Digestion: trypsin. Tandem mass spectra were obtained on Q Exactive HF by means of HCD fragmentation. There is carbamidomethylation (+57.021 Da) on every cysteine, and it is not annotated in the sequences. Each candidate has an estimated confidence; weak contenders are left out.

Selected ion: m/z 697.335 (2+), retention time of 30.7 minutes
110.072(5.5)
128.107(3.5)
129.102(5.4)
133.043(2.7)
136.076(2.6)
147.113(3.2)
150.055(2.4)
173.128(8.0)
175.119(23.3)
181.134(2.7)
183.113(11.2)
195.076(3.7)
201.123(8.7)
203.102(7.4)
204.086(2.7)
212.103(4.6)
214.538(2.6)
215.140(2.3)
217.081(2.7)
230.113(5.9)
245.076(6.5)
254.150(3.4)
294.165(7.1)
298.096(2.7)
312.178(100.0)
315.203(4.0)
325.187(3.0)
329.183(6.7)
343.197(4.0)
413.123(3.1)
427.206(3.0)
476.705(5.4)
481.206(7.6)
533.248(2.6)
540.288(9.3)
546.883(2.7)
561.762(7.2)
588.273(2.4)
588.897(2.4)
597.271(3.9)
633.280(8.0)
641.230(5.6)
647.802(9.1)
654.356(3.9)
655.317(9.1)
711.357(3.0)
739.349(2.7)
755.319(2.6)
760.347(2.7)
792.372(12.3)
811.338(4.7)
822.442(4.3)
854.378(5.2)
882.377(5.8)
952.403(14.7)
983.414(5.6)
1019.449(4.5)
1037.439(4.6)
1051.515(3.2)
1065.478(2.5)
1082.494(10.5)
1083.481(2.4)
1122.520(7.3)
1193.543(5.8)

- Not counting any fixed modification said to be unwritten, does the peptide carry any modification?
  None to report.

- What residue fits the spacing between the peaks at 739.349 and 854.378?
  A difference of 115.029 is observed; it matches aspartate (D), residue mass 115.027.

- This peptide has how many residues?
  Residue count: 12.

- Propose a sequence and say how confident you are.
  #1 VTAGLCHDIDHR, probability 0.99

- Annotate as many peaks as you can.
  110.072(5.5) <imm(H)>
128.107(3.5) <?>
129.102(5.4) <?>
133.043(2.7) <imm(C(cam))>
136.076(2.6) <?>
147.113(3.2) <?>
150.055(2.4) <?>
173.128(8.0) <a2>
175.119(23.3) <y1>
181.134(2.7) <?>
183.113(11.2) <b2-18>
195.076(3.7) <?>
201.123(8.7) <b2>
203.102(7.4) <?>
204.086(2.7) <?>
212.103(4.6) <internal-TAG-18>
214.538(2.6) <?>
215.140(2.3) <?>
217.081(2.7) <?>
230.113(5.9) <internal-TAG>
245.076(6.5) <?>
254.150(3.4) <b3-18>
294.165(7.1) <y2-18>
298.096(2.7) <internal-CH>
312.178(100.0) <y2>
315.203(4.0) <?>
325.187(3.0) <?>
329.183(6.7) <b4>
343.197(4.0) <internal-TAGL>
413.123(3.1) <internal-CHD>
427.206(3.0) <y3>
476.705(5.4) <y7(2+)>
481.206(7.6) <internal-HDID>
533.248(2.6) <y8(2+)>
540.288(9.3) <y4>
546.883(2.7) <?>
561.762(7.2) <y9(2+)>
588.273(2.4) <y10-18(2+)>
588.897(2.4) <?>
597.271(3.9) <y10(2+)>
633.280(8.0) <?>
641.230(5.6) <?>
647.802(9.1) <y11(2+)>
654.356(3.9) <?>
655.317(9.1) <y5>
711.357(3.0) <a7>
739.349(2.7) <b7>
755.319(2.6) <?>
760.347(2.7) <?>
792.372(12.3) <y6>
811.338(4.7) <?>
822.442(4.3) <?>
854.378(5.2) <b8>
882.377(5.8) <?>
952.403(14.7) <y7>
983.414(5.6) <?>
1019.449(4.5) <?>
1037.439(4.6) <?>
1051.515(3.2) <?>
1065.478(2.5) <y8>
1082.494(10.5) <b10>
1083.481(2.4) <?>
1122.520(7.3) <y9>
1193.543(5.8) <y10>

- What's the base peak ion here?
  m/z 312.178 is labelled y2, which refers to the last 2 residues (HR), charge 1+.

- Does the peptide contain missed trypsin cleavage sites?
  Missed cleavages: none.

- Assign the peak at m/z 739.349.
  The annotation at m/z 739.349 is b7, which stands for the first 7 residues (VTAGLCH), charge 1+.